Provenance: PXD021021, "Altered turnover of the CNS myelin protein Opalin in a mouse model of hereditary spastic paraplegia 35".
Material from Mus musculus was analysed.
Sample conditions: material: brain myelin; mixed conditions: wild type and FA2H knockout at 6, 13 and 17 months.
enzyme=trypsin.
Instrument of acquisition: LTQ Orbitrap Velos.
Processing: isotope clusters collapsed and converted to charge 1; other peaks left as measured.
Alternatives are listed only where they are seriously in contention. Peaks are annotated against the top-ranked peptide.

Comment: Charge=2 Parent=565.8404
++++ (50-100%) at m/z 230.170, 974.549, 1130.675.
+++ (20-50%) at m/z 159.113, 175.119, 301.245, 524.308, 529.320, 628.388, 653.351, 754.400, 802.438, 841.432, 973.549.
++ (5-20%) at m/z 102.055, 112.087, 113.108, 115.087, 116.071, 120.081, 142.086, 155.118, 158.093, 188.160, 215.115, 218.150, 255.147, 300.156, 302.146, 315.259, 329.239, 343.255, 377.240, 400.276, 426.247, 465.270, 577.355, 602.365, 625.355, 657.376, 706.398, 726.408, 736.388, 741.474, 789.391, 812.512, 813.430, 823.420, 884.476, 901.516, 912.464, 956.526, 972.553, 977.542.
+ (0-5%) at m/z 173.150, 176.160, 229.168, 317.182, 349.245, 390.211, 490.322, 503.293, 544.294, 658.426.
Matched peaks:
mz,ion
102.055,immonium E
112.087,immonium R-NH3
158.093,y1-NH3
175.119,y1
215.115,y2-NH3
230.170,whole tag
300.156,internal AEV
301.245,a1
302.146,y3-NH3
329.239,b1
390.211,y4
400.276,b2
503.293,y5
529.320,b3
602.365,y6
628.388,b4
741.474,b5
802.438,y8
812.512,b6
1130.675,p
Candidate sequences:
* [+229.1629]-VAEVLASGR (99%)
Precursor error: +0.4 ppm; Intensity explained: 45%; Bond coverage: 7 of 8; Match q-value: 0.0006; Order taken from the database: S7-G8